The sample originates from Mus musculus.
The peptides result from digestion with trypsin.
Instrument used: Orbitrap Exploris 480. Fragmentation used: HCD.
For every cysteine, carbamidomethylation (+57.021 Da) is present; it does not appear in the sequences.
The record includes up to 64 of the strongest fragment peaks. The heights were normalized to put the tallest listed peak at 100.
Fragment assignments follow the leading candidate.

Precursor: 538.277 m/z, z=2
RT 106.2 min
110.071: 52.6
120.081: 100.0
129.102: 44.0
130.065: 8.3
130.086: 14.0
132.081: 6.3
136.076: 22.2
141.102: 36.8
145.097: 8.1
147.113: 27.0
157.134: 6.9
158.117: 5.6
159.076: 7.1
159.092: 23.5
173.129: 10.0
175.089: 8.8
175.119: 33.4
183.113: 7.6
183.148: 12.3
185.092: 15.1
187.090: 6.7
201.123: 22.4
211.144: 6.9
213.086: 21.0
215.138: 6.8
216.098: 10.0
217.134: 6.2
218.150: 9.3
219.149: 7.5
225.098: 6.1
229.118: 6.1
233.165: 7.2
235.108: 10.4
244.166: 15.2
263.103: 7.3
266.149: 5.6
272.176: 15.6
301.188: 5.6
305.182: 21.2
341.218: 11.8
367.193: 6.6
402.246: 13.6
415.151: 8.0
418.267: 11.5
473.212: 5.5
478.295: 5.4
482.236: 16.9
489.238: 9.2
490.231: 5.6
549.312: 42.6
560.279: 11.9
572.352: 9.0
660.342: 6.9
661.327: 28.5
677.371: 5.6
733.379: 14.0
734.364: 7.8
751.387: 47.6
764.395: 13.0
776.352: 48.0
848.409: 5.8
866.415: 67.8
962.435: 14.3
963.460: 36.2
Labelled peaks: y1 at 147.113 | y2 at 218.150 | y3 at 305.182 | y4 at 418.267 | y5 at 549.312 | y6 at 677.371 | y7 at 764.395 | y1-18 at 129.102 | y1-17 at 130.086 | y2-17 at 201.123 | y5-18^2 at 266.149 | y6-17 at 660.342
ID: (pyro)-QSLSQMLSAK - 0.99
Mods: cyclisation to pyroglutamate on the N-terminus; Chemical formula: C45H78N12O16S; Monoisotopic mass: 1074.5379 Da; Explained intensity: 20%; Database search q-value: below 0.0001; Species: Mus musculus; Neutral mass: 1074.539 Da; Residues the ladder does not order: Q1-L3